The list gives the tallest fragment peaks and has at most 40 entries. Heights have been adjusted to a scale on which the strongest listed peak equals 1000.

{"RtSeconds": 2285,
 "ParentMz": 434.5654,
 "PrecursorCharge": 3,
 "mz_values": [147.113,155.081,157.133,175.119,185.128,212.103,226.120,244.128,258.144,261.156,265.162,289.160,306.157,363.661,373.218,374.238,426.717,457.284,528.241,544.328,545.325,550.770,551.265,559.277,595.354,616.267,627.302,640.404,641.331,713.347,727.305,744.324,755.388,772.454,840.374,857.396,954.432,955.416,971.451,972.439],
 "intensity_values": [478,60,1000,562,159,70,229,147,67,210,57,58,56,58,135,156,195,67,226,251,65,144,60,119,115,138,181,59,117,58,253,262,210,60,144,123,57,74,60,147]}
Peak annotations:
157.133,a2
147.113,y1
261.156,y2
185.128,b2
374.238,y3
244.128,y2-17
550.770,y9-17^2+
559.277,y9^2+
Likeliest peptide: ALQTERNDLNK (prob. 90%)
Modified residues: none
Theoretical neutral mass: 1300.6735 Da
Mass error: +0.6 ppm
Explained intensity: 36%
Bond coverage: 4 of 10

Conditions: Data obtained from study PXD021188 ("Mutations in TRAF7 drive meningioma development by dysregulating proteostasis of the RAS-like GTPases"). The sample was prepared from Homo sapiens. Sample details: material: primary meningeal cells; extract: tryptic digest, total proteome. The digest was prepared with trypsin. For these measurements the instrument was Q Exactive HF.